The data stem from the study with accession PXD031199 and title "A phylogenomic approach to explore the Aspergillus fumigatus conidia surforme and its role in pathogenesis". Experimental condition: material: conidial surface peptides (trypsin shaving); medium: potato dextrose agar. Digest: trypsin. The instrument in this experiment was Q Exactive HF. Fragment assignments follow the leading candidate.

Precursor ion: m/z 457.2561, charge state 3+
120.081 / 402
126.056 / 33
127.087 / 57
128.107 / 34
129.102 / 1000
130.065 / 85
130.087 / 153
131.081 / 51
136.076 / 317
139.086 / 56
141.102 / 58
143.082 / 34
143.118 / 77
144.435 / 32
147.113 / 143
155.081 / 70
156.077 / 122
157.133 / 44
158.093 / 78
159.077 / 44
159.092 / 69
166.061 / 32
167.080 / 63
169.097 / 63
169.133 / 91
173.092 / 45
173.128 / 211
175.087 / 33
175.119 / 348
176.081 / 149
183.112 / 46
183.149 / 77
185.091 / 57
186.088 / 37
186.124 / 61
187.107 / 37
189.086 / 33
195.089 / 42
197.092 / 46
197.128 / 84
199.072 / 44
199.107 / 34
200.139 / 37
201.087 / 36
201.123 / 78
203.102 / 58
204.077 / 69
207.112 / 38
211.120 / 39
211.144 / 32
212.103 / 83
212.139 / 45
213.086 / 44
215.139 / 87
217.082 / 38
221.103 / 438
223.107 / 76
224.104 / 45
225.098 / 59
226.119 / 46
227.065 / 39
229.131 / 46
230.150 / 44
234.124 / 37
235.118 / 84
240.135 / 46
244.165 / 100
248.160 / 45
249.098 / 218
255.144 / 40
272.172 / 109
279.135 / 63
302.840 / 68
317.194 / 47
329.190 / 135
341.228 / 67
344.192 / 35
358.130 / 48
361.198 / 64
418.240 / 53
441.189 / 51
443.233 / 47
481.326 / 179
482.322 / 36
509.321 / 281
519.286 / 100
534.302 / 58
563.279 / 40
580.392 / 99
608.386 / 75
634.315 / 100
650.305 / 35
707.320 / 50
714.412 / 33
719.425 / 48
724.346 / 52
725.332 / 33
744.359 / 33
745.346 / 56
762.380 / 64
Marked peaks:
| m/z | ion |
|---|---|
| 158.093 | y(1)-NH3 |
| 175.119 | y(1) |
| 211.120 | b(2)-NH3 |
| 229.131 | y(2)-NH3 |
| 317.194 | y(3) |
| 341.228 | b(3) |
| 418.240 | y(4) |
| 481.326 | a(5) |
| 509.321 | b(5) |
| 519.286 | y(5) |
| 580.392 | a(6) |
| 608.386 | b(6) |
| 634.315 | y(6) |
| 719.425 | b(7)-NH3 |
| 744.359 | y(7)-H2O |
| 745.346 | y(7)-NH3 |
| 762.380 | y(7) |
Sequences that fit:
#1 RAIPAVQDTTAAR - confident
Share of listed intensity explained: 19%; Bond coverage: 8 of 12; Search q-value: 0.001; Protein: FAD binding domain protein (AFUA_3G02770, Q4WFB6)